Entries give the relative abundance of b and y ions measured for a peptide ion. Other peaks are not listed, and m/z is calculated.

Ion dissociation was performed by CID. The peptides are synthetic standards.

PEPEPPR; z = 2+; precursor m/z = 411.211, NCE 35
595.320[100] y5+
227.103[48] b2+
298.164[39] y5++
369.224[10] y3+
453.198[3] b4+
724.362[1] y6+
498.267[1] y4+
362.685[1] y6++
272.172[1] y2+
324.155[1] b3+
175.119[1] y1+
550.251[1] b5+
249.637[1] y4++
647.304[1] b6+

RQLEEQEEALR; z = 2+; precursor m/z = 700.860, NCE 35
1042.480[100] b8+
913.437[93] b7+
488.283[83] y4+
1226.601[81] b10+
656.336[72] b5+
874.427[67] y7+
359.240[64] y3+
527.294[58] b4+
1113.517[57] b9+
745.384[56] y6+
1244.612[48] y10+
1116.553[40] y9+
784.395[24] b6+
1003.469[19] y8+
613.804[12] b10++
398.251[10] b3+
617.325[10] y5+
521.744[9] b8++
557.262[7] b9++
285.167[7] b2+
457.222[6] b7++
288.203[5] y2+
622.810[2] y10++
392.701[1] b6++
328.672[1] b5++
309.166[1] y5++
502.238[1] y8++
373.196[1] y6++

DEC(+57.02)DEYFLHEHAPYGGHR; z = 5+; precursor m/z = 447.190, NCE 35
425.211[100] y11+++
343.672[70] y6++
245.077[39] b2+
387.516[30] y10+++
649.177[29] b5+
426.221[26] y4+
379.191[16] y7++
571.602[12] y14+++
405.107[11] b3+
520.134[11] b4+
686.337[10] y6+
686.608[10] b17+++
253.130[9] y7+++
516.202[8] b12+++
580.771[7] y10++
738.280[7] b11++
812.240[7] b6+
589.284[7] y5+
512.241[7] y9++
637.313[6] y11++
185.103[5] y3++
369.199[5] y3+
492.523[5] b11+++
229.450[4] y6+++
341.830[4] y9+++
605.229[3] b9++
621.914[3] b15+++
175.119[2] y1+
295.146[2] y5++
548.553[2] b13+++
312.178[2] y2+
959.309[2] b7+
213.614[1] y4++
710.847[1] y12++
773.799[1] b12++
757.374[1] y7+
298.816[1] y8+++
706.302[1] y17+++
663.288[1] y16+++
894.433[1] y8+
197.100[1] y5+++
1072.393[1] b8+
1029.408[1] b17++
822.325[1] b13++
1338.494[1] b10+
932.368[1] b15++

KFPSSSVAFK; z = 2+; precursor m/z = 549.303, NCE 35
822.436[100] y8+
969.504[29] y9+
485.256[23] y9++
276.163[14] y5++
276.171[14] b2+
411.721[9] y8++
804.425[4] b8+
951.493[4] b9+
725.383[3] y7+
476.250[2] b9++
638.351[1] y6+
294.181[1] y2+
365.218[1] y3+
733.388[1] b7+
464.287[1] y4+
402.716[1] b8++
460.255[1] b4+
363.195[1] y7++
373.223[1] b3+
634.320[1] b6+
367.198[1] b7++
274.147[1] b5++
547.287[1] b5+

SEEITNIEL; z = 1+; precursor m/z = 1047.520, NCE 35
787.383[100] b7+
916.426[41] b8+
674.299[12] b6+
589.319[6] y5+
702.403[3] y6+
560.256[3] b5+
459.209[3] b4+
831.446[2] y7+
488.271[2] y4+
346.124[1] b3+
374.229[1] y3+
960.488[1] y8+

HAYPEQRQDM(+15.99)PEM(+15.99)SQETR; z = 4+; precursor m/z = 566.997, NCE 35
636.775[100] b10++
767.335[29] y6+
500.217[23] b12+++
549.229[20] b13+++
497.219[19] y8++
620.300[16] y5+
749.823[14] b12++
424.852[11] b10+++
405.209[6] y3+
663.940[5] b16+++
533.268[5] y4+
628.250[5] y10++
556.575[5] y13+++
384.171[4] y6++
276.167[3] y2+
441.714[3] b7++
310.654[2] y5++
598.262[2] b5+
686.295[2] y16+++
697.623[2] b17+++
685.301[2] b11++
578.240[2] b14+++
993.431[2] y8+
372.167[2] b3+
770.330[1] y12++
209.103[1] b2+
299.635[1] b5++
599.589[1] y14+++
457.203[1] b11+++
505.744[1] b8++
709.974[1] y17+++
726.321[1] b6+
469.219[1] b4+
631.940[1] y15+++
866.856[1] b14++
235.113[1] b4++
175.119[1] y1+
363.664[1] b6++
267.138[1] y4++
896.378[1] y7+
995.407[1] b16++
834.359[1] y13++
898.881[1] y14++
882.422[1] b7+
1064.457[1] y17++
570.737[1] y9++
930.886[1] b15++
203.108[1] y3++
947.407[1] y15++
337.498[1] b8+++
1125.507[1] b9+
1255.493[1] y10+
1028.939[1] y16++
1045.931[1] b17++

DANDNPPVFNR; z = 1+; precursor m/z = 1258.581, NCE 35
843.447[100] y7+
729.404[29] y6+
1143.554[16] y10+
632.352[8] y5+
958.474[1] y8+
970.427[1] b9+
823.358[1] b8+
436.230[1] y3+
1072.517[1] y9+
1084.469[1] b10+
627.237[1] b6+
530.184[1] b5+
535.299[1] y4+